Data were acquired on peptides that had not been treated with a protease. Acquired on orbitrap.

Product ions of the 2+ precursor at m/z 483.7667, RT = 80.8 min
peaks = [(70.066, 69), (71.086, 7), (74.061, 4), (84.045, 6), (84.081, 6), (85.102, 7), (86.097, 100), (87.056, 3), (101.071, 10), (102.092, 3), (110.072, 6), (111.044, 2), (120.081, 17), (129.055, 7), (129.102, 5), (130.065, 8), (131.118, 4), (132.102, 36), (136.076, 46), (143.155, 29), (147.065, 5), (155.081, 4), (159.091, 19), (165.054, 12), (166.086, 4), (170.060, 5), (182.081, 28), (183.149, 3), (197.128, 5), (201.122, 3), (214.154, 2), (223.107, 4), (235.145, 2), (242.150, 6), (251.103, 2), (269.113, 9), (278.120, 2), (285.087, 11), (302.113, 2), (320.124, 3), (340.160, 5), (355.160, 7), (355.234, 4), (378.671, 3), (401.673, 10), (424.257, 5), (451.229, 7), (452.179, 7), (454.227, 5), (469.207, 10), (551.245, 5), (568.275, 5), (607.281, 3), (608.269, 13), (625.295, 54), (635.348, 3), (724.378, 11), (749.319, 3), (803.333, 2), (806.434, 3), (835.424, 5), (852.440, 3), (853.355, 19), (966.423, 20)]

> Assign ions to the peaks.
y(1) +L = 132.102 | b(3) +NPQ = 340.160 | b(4) +E = 469.207 | b(5) +V = 568.275 | b(6) +G = 625.295 | b(8) +PL = 835.424 | b(4)-NH3 = 452.179 | b(5)-NH3 = 551.245 | b(6)-H2O = 607.281 | b(6)-NH3 = 608.269 | a(1) = 87.056 | internal GP = 155.081 | internal PQE = 355.160 | internal PQEV = 454.227 | imm(P) = 70.066 | imm(E-H2O) = 84.045 | imm(L/I) = 86.097 | imm(Q) = 101.071

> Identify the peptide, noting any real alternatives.
1. NPQEVGPLL | 99%